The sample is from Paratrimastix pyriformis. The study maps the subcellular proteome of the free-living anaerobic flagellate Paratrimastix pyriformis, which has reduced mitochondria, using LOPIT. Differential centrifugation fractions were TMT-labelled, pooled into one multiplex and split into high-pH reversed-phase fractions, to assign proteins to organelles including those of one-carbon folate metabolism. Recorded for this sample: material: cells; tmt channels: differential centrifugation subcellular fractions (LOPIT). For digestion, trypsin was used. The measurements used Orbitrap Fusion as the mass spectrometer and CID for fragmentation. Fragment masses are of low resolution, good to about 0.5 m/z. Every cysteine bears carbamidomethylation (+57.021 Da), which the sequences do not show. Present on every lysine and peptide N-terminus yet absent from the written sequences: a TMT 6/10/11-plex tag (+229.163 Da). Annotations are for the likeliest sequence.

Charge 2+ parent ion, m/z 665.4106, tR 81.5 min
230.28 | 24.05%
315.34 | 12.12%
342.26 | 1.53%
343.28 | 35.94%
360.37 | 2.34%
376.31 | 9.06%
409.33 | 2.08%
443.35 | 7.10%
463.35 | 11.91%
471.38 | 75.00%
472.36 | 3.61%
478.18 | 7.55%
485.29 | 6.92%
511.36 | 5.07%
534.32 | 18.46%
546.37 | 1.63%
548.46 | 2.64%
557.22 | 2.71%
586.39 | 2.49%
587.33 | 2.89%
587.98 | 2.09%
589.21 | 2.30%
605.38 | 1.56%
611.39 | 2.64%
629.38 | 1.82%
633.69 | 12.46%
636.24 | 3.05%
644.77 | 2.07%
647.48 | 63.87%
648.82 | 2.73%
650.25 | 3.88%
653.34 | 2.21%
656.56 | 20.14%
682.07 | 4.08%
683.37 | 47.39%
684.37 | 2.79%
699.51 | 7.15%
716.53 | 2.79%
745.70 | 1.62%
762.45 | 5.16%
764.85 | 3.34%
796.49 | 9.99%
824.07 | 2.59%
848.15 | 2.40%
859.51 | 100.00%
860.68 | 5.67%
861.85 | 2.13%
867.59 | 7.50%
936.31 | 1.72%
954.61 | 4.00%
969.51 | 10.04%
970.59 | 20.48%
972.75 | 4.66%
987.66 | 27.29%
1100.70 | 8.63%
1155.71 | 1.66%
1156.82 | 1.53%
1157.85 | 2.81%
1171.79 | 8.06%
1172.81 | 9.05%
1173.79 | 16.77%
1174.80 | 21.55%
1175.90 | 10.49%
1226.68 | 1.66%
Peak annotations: 315.34: a1+ | 343.28: b1+ | 376.31: y1+ | 443.35: a2+ | 463.35: y2+ | 471.38: b2+ | 472.36: b2+ 13C | 534.32: y3+ | 647.48: y4+ | 656.56: parent-H2O++ | 683.37: b4+ | 684.37: b4+ 13C | 762.45: y5+ | 796.49: b5+ | 859.51: y6+ | 860.68: y6+ 13C | 867.59: b6+ | 954.61: b7+ | 969.51: y7-H2O+ | 970.59: y7-NH3+ | 987.66: y7+
Leading candidate: IQPDIASK
Reliability: very high
Elemental formula: C54[13C]8H106N12[15N]2O17
Theoretical neutral mass: 1328.8069 Da
Intensity explained: 70%
Cleavages seen: 7 of 7
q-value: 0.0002
Neutral mass: 1328.807 Da
Residues whose order the peaks leave open: none